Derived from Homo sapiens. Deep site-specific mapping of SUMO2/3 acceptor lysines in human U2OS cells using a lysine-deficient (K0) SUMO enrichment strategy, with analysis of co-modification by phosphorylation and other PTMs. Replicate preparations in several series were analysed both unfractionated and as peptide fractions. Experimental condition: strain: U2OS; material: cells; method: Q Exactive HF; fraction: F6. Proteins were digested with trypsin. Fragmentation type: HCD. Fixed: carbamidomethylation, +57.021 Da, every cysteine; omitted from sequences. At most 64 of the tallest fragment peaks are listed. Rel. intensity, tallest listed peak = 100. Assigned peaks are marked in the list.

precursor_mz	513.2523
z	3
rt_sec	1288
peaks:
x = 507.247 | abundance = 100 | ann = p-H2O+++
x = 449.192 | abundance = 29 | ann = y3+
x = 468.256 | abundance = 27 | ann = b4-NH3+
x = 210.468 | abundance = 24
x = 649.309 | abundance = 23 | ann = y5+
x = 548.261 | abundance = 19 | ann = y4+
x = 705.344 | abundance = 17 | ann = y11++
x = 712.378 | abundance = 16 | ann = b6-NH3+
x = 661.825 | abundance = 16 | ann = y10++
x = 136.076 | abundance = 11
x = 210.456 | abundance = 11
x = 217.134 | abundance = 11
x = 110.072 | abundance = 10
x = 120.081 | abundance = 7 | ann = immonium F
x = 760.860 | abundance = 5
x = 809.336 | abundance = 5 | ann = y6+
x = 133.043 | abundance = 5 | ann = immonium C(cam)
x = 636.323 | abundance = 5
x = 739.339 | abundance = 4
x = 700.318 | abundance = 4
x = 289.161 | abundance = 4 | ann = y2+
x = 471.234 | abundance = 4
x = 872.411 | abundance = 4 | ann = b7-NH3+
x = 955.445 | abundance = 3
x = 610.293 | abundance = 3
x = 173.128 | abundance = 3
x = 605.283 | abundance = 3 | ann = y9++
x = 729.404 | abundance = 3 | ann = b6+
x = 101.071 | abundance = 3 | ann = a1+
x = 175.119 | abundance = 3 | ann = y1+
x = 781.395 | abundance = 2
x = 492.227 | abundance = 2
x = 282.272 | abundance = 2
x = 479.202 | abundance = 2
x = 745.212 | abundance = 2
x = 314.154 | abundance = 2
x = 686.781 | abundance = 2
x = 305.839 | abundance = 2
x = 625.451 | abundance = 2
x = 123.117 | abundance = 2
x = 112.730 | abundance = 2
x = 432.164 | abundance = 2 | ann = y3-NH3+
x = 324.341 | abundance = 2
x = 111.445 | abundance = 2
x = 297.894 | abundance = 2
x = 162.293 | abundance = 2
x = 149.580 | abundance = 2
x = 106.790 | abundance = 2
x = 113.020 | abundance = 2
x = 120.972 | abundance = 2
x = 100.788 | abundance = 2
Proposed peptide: QSLRPFCTVCNR (almost certain, 99%)
Formula: C63H104N22O19S2 | Monoisotopic mass: 1536.7290 Da | Precursor error: +4.0 ppm | Explained intensity: 67% | Organism: Homo sapiens | Precursor neutral mass: 1536.735 Da | Residues the ladder does not order: R4-F6